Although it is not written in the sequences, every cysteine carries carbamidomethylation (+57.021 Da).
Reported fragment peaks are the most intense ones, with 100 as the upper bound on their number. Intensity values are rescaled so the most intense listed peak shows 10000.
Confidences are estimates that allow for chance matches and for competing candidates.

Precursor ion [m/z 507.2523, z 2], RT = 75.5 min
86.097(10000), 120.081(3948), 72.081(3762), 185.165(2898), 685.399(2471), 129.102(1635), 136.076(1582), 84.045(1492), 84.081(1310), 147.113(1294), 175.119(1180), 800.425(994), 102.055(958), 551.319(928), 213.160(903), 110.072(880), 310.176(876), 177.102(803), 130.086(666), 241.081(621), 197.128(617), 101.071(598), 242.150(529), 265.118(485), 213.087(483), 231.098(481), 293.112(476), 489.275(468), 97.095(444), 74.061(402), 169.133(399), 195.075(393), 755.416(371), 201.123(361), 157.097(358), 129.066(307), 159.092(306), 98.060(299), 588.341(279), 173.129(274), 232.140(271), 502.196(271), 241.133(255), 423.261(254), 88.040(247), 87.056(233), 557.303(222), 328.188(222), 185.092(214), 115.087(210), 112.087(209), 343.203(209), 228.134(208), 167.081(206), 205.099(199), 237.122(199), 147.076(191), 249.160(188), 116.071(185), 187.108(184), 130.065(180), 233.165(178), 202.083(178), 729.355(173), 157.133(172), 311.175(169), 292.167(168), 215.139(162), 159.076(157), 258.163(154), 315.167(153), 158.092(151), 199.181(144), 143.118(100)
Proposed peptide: EEGFGALYK, probability 99%
Formula: C47H68N10O15
Monoisotopic mass: 1012.4866 Da
Precursor error: +3.4 ppm
Share of listed intensity explained: 54%
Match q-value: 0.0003
Residues the ladder does not order: G3-F4, G5-A6
Peak labels:
84.045  imm E-H2O
84.081  imm K-NH3
86.097  imm L/I
101.071  internal-GA-CO
102.055  a1+
120.081  imm F
129.066  internal-GA
129.102  y1-H2O+
130.086  y1-NH3+
136.076  imm Y
147.113  y1+
177.102  internal-GF-CO
205.099  internal-GF
231.098  a2+
241.081  b2-H2O+
242.150  internal-GAL
292.167  y2-H2O+
310.176  y2+
423.261  y3+
502.196  b5-H2O+
551.319  y5+
755.416  y7+

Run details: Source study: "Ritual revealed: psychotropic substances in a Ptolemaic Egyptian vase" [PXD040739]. Conditions of this sample: material: archaeological vase residue (pulverized pottery); extract: SDS digest with trypsin (S-Trap). The proteins underwent trypsin digestion. Note that the data were acquired on Q Exactive Plus with HCD fragmentation.